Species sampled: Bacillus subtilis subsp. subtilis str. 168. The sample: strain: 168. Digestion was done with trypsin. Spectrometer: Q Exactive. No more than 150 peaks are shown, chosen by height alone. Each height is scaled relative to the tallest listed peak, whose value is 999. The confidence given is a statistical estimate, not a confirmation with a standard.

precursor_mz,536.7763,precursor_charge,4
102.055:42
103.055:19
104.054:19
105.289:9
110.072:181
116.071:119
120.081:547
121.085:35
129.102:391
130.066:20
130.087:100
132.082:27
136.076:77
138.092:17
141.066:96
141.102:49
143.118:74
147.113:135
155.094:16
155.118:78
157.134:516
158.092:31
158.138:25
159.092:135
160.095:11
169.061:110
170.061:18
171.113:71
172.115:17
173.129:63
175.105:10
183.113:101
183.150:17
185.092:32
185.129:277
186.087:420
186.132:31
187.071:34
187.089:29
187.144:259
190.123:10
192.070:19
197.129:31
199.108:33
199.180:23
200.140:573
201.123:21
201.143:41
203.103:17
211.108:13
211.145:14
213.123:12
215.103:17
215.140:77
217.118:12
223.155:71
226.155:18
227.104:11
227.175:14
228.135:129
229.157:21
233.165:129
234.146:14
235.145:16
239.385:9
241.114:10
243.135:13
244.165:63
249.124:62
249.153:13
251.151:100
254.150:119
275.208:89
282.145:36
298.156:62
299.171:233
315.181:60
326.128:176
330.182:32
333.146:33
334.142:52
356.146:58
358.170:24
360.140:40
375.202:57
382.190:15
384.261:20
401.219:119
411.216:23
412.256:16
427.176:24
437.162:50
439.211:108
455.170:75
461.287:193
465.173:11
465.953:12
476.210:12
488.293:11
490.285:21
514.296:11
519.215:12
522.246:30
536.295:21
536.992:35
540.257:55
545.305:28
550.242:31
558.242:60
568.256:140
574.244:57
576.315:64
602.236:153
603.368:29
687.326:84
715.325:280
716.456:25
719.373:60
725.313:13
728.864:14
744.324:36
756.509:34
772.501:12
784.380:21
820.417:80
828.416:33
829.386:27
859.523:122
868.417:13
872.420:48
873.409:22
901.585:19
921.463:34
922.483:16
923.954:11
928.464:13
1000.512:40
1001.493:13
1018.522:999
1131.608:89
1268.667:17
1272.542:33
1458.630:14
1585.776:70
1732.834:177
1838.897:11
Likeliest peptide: IANLFEGMHIPTTE(+14.02)DWKK - 0.90
PTMs: methylation on E14
Molecular formula: C98H150N24O28S
Error: -0.5 ppm
Backbone bonds with an ion: 15 of 17
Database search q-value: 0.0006
Protein: Ribonucleoside-diphosphate reductase subunit alpha (nrdE, P50620)
Position in protein: 543-560
What each peak is:
y8+ 1018.522
int NL-CO 200.140
imm(F) 120.081
a2+ 157.134
int AN 186.087
y1-H2O+ 129.102
b2+ 185.129
b3+ 299.171
y3+ 461.287
imm(H) 110.072
y14+ 1732.834
int GMH 326.128
y1+ 147.113
imm(W) 159.092
int NL 228.135
int EG-H2O 169.061
int GMHI 439.211
int HI 251.151
y1-NH3+ 130.087
y2+ 275.208
y9+ 1131.608
y6+ 820.417
int EGMH 455.170
int HI-CO 223.155
int PT-CO 171.113
y13+ 1585.776
y4+ 576.315
int PTTE(+14.02)D 558.242
y5+ 719.373
int WK 315.181
int NLF 375.202
int FEG 334.142
imm(E) 102.055
int NL-CO isotope 201.143
int TE(+14.02)D 360.140
y8-H2O+ 1000.512
b3-NH3+ 282.145
int PTTE(+14.02)DW 744.324
imm(F) isotope 121.085
y7+ 921.463
int EG 187.071
int PT 199.108
int TT-H2O 185.092
b2+ isotope 186.132
int AN-CO 158.092
int AN isotope 187.089
a2+ isotope 158.138
y13-H2O++ 784.380
a4+ 384.261
imm(M) 104.054
y10+ 1268.667
int IP-CO 183.150
int TT 203.103
int PT-CO isotope 172.115
b4+ 412.256
int MHI 382.190
y12++ 728.864
int IP 211.145
y8-NH3+ 1001.493
imm(W) isotope 160.095